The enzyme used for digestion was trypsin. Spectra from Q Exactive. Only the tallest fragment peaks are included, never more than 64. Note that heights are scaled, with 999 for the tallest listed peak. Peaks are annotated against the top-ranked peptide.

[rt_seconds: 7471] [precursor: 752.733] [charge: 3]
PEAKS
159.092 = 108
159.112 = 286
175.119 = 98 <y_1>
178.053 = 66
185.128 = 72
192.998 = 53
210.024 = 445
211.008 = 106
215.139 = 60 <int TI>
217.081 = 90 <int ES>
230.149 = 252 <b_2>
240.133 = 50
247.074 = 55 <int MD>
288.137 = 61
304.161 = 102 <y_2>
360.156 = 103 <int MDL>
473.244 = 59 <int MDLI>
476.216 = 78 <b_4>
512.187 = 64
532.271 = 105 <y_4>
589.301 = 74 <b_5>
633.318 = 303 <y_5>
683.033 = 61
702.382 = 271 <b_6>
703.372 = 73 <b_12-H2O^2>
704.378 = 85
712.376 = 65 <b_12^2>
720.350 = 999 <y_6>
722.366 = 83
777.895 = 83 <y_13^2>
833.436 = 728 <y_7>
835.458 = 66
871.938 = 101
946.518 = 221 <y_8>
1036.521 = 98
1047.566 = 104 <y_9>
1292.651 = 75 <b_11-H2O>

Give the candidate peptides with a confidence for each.
TKMDLIKESYTILSTVEER - 99%

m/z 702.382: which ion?
m/z 702.382 is b_6: the first 6 residues (TKMDLI), charge 1+.